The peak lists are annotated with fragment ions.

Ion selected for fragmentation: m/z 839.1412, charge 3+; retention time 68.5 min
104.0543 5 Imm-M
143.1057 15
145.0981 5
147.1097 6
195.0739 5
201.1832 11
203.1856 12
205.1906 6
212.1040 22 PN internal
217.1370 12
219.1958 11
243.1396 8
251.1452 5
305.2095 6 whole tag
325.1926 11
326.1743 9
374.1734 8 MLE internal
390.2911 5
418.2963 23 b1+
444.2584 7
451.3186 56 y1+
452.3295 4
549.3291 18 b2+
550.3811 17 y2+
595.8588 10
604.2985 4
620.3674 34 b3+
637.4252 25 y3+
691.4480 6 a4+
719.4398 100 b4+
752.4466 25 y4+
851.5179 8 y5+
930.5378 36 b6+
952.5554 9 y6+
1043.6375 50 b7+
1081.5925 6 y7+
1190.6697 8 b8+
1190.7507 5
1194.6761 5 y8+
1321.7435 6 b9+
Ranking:
* (+304.21)-LMAVPNLFMLETVDSVK(+304.21) | secure
Mods: an iTRAQ 8-plex tag on the N-terminus and an iTRAQ 8-plex tag on K17
Chemical formula: C100[13C]14H191N25[15N]2O31S2
Intensity explained: 76%
Bonds covered: 15 of 16
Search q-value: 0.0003

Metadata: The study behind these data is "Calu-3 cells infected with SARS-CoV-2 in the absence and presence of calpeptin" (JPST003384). The sample originates from Homo sapiens. The sample: strain: Calu-3; material: cells. Protease: trypsin. Instrument used: TripleTOF 5600.